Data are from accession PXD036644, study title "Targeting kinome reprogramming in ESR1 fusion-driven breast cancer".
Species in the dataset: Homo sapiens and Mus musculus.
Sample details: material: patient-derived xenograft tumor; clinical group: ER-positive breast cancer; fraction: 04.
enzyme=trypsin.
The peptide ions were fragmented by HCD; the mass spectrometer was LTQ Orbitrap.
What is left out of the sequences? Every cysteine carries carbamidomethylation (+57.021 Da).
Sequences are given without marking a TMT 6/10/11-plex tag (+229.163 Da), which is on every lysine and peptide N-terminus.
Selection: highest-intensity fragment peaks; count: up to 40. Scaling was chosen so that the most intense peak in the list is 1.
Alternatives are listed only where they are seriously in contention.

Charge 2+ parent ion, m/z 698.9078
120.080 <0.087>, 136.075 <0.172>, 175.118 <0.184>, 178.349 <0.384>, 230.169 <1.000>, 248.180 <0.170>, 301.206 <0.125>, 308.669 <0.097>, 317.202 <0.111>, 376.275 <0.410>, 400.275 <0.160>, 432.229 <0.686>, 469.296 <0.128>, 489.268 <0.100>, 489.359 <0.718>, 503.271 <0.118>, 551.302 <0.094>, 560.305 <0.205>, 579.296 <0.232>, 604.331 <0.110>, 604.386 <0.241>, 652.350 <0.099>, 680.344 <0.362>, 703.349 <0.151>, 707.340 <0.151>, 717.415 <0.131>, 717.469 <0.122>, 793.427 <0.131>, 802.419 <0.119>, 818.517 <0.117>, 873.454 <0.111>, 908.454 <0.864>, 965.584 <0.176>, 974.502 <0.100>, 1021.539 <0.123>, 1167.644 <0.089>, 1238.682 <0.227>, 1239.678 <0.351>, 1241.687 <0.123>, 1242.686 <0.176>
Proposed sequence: SDFTIDLK [0.99]
PTMs: only the fixed ones
Molecular formula: C58[13C]8H107N11[15N]2O19
Matched intensity: 60%
Bonds covered: 7 of 7
Residues whose order the peaks leave open: none
Ions assigned:
120.080 <0.087> [imm(F)], 136.075 <0.172> [?], 175.118 <0.184> [?], 178.349 <0.384> [?], 230.169 <1.000> [intact tag], 248.180 <0.170> [?], 301.206 <0.125> [?], 308.669 <0.097> [?], 317.202 <0.111> [b1], 376.275 <0.410> [y1], 400.275 <0.160> [?], 432.229 <0.686> [b2], 469.296 <0.128> [?], 489.268 <0.100> [?], 489.359 <0.718> [y2], 503.271 <0.118> [?], 551.302 <0.094> [a3], 560.305 <0.205> [?], 579.296 <0.232> [b3], 604.331 <0.110> [?], 604.386 <0.241> [y3], 652.350 <0.099> [a4], 680.344 <0.362> [b4], 703.349 <0.151> [?], 707.340 <0.151> [?], 717.415 <0.131> [?], 717.469 <0.122> [y4], 793.427 <0.131> [b5], 802.419 <0.119> [?], 818.517 <0.117> [y5], 873.454 <0.111> [?], 908.454 <0.864> [b6], 965.584 <0.176> [y6], 974.502 <0.100> [?], 1021.539 <0.123> [b7], 1167.644 <0.089> [?], 1238.682 <0.227> [?], 1239.678 <0.351> [?], 1241.687 <0.123> [?], 1242.686 <0.176> [?]